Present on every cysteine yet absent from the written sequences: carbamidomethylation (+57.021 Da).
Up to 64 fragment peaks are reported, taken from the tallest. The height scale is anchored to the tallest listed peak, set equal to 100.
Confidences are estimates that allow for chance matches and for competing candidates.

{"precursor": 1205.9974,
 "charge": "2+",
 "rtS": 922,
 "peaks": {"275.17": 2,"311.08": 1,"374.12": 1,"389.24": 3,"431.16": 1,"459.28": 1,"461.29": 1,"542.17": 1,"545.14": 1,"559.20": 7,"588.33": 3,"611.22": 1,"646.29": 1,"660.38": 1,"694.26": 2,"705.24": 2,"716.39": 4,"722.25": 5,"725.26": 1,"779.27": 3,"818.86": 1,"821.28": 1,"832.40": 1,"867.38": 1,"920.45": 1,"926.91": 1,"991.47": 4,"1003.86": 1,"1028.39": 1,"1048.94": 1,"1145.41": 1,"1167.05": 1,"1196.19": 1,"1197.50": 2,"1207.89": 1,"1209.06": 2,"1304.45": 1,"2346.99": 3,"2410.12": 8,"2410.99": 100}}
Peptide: NAEDEYGYDSFEAGM(ox)GAEAIQK
Confidence: 0.90
Mods: oxidation on M15
Error: -4.3 ppm
Backbone bonds with an ion: 8 of 21
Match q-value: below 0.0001
From protein: DNA-directed RNA polymerase subunit beta' (rpoC, B2UQY1)
Location: 170-191
Organism: Akkermansia muciniphila
Precursor neutral mass: 2409.980 Da
Interpreted peaks:
275.17 → y2+
542.17 → b5-NH3+
559.20 → b5+
588.33 → y5+
694.26 → a6+
705.24 → b6-NH3+
716.39 → y7+
722.25 → b6+
779.27 → b7+
920.45 → y9+
926.91 → y17++
1048.94 → y19++
1197.50 → precursor-NH3++
2410.99 → precursor+

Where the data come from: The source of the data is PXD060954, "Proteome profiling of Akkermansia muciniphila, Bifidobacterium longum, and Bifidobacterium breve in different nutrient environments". Source species: Akkermansia muciniphila ATCC BAA-835. Proteins were cut into peptides with trypsin. The instrument was timsTOF Pro.